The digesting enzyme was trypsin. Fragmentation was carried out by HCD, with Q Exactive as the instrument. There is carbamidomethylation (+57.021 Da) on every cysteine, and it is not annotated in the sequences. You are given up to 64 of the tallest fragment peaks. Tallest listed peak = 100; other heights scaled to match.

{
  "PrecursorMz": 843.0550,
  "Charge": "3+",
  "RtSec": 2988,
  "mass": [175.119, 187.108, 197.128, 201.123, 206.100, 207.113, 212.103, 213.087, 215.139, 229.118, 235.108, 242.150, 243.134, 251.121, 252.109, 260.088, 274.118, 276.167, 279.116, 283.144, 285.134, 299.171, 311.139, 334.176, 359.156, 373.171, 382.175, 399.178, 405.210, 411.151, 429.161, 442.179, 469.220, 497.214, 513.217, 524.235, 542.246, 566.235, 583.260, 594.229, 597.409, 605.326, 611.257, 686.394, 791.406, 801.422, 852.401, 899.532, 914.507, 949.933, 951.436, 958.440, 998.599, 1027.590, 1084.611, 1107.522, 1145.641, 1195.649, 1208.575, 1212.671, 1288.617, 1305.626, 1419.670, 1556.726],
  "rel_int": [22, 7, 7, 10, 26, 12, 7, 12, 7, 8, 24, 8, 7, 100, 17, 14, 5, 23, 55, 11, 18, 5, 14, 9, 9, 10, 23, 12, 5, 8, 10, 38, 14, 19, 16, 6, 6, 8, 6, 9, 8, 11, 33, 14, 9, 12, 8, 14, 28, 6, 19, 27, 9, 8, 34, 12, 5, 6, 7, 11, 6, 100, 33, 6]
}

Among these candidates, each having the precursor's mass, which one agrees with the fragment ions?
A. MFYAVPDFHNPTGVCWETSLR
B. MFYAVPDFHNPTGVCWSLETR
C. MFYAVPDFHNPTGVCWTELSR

Best fit: B

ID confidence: very strong, 99%
Annotation: 251.121 is a2, 1305.626 is y11, 279.116 is b2, 442.179 is b3, 1419.670 is y12, 611.257 is internal PDFHN, 958.440 is y16++, 235.108 is internal YA, 276.167 is y2, 382.175 is internal FYA, 175.119 is y1, 951.436 is y7, 497.214 is internal PDFH, 285.134 is internal FH, 252.109 is internal HN, 513.217 is b4, 311.139 is internal FY, 213.087 is internal PD, 399.178 is internal FHN, 1107.522 is y9, 207.113 is internal YA-CO, 605.326 is y5, 283.144 is internal FY-CO, 201.123 is internal SL, 334.176 is internal YAV, 791.406 is y6, 852.401 is y14++, 212.103 is internal NP, 215.139 is internal LE-CO, 197.128 is internal VP, 243.134 is internal LE, 1208.575 is y10, 1556.726 is y13, 949.933 is y16-NH3++, 274.118 is internal WS, 405.210 is y3